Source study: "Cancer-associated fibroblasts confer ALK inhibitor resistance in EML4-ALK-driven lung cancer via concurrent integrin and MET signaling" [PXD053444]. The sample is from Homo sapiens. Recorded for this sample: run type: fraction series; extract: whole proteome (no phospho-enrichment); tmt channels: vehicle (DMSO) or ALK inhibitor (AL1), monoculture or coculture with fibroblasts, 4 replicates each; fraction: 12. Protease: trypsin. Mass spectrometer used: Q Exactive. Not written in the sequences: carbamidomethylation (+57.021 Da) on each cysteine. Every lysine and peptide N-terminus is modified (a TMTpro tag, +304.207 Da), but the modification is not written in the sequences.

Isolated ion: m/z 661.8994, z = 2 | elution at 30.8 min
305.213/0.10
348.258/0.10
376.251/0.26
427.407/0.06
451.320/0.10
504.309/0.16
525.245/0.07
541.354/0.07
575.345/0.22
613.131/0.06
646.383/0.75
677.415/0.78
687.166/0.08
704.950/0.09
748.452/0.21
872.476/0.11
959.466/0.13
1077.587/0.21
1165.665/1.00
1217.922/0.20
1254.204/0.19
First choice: AQAAPEK (confidence 98%)
Modified residues: only the fixed ones; Elemental formula: C46[13C]14H101N11[15N]4O17; Error: -0.6 ppm; Share of listed intensity explained: 56%; Protein: Neurabin-2 (PPP1R9B, Q96SB3); Taxon: Homo sapiens; Neutral mass: 1321.784 Da; Order not fixed by the main ion series: P5-E6
Peak identities: tag ion 305.21; a1 348.26; b1 376.25; y1 451.32; b2 504.31; b3 575.35; b4 646.38; y3 677.42; y4 748.45; b6 872.48